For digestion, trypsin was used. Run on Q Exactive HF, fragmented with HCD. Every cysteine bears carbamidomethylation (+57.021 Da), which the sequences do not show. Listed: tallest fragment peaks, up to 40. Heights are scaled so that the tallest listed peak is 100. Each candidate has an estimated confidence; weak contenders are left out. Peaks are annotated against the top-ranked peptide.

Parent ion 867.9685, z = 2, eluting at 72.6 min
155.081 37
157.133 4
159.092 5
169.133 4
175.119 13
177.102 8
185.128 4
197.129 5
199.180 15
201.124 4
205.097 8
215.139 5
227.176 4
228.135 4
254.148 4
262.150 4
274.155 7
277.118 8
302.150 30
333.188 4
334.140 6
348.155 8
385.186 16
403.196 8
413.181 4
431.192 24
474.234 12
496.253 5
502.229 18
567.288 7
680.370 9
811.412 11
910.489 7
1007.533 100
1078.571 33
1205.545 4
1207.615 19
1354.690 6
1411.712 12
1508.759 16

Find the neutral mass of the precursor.
It is 1733.922 Da, since (m/z − 1.00728) × 2 gives that value.

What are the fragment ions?
175.12 -> y1 +R; 333.19 -> y3 +SA; 496.25 -> y4 +Y; 567.29 -> y5 +A; 680.37 -> y6 +L; 811.41 -> y7 +M; 910.49 -> y8 +V; 1007.53 -> y9 +P; 1078.57 -> y10 +A; 1207.62 -> y11 +E; 1354.69 -> y12 +F; 1411.71 -> y13 +G; 1508.76 -> y14 +P; 227.18 -> b2 +LI; 199.18 -> a2; 155.08 -> int PG; 157.13 -> int LA-CO; 169.13 -> int PV-CO; 177.10 -> int GF-CO; 185.13 -> int LA; 197.13 -> int PV; 205.10 -> int GF; 277.12 -> int FE; 302.15 -> int PGF; 334.14 -> int GFE; 348.16 -> int FEA; 431.19 -> int PGFE; 502.23 -> int PGFEA

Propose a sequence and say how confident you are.
LIPGFEAPVMLAYSAR (confidence 99%)

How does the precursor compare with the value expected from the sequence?
Taking 867.9660 as the calculated m/z, the error equals +2.9 ppm.

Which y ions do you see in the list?
y1, y3, y4, y5, y6, y7, y8, y9, y10, y11, y12, y13 and y14.

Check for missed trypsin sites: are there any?
Missed cleavages: none.

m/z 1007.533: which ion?
Ion: y9. m/z: 1007.533. Corresponds to the last 9 residues (PVMLAYSAR), charge 1+.